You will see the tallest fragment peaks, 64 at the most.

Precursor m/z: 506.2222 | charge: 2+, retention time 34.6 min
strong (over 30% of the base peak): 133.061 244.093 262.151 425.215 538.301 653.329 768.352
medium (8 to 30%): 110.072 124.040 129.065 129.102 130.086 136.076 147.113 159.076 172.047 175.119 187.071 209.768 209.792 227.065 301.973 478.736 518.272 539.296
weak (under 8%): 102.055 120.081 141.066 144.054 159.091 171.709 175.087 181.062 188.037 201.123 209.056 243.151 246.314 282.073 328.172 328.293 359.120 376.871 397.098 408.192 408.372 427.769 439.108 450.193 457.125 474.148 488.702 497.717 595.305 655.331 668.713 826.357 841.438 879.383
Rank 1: DQDDIYSR - 0.90
PTMs: none | Theoretical neutral mass: 1010.4305 Da | Share of listed intensity explained: 49% | Backbone bonds with an ion: 6 of 7 | Observed mass: 1010.430 Da | Residues whose order the peaks leave open: D1-Q2
Annotation: Imm-Y 136.076, y_1+ 175.119, b_2-NH3+ 227.065, b_2+ 244.093, y_2+ 262.151, b_3+ 359.120, y_3-NH3+ 408.192, y_3+ 425.215, b_4-NH3+ 457.125, b_4+ 474.148, y_4+ 538.301, y_5+ 653.329, y_6+ 768.352, y_7-NH3+ 879.383

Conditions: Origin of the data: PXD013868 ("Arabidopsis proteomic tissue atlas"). Species: Arabidopsis thaliana. Experimental condition: strain: Columbia-0; genotype: wild type. Cleavage enzyme: trypsin. The spectra come from Q Exactive HF, and fragmentation was by HCD.